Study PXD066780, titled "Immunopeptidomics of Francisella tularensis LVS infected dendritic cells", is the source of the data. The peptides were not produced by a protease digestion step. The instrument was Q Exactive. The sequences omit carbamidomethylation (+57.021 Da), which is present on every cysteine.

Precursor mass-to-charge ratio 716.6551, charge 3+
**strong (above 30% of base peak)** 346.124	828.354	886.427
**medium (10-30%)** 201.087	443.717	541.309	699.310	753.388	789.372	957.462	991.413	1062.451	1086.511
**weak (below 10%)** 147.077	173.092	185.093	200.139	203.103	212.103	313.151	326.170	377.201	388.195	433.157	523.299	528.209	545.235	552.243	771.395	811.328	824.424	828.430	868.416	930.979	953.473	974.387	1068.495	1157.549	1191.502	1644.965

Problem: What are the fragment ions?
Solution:
ion	m/z
internal-AE-CO	173.09
a2	185.09
internal-AE	201.09
internal-PN	212.10
y3	346.12
y4	433.16
y8++	443.72
internal-PSRLS	541.31
b6	552.24
b7	699.31
y7	789.37
b8-NH3	811.33
b8	828.35
y8-H2O	868.42
y8	886.43
y9	957.46
b9-NH3	974.39
b9	991.41
b10	1062.45
y10-H2O	1068.50
y10	1086.51
y11	1157.55
b11	1191.50

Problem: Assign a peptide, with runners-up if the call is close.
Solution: DPAGPNFEYAEAPSRLSPDD
Chance of being right: 0.99
Alternatives: none in contention

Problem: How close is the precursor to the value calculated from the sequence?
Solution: Referenced to the computed m/z of 716.6554, the error is -0.4 ppm.

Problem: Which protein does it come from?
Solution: Lipoprotein lipase (Lpl, P11152, Mus musculus), residues 183 to 202.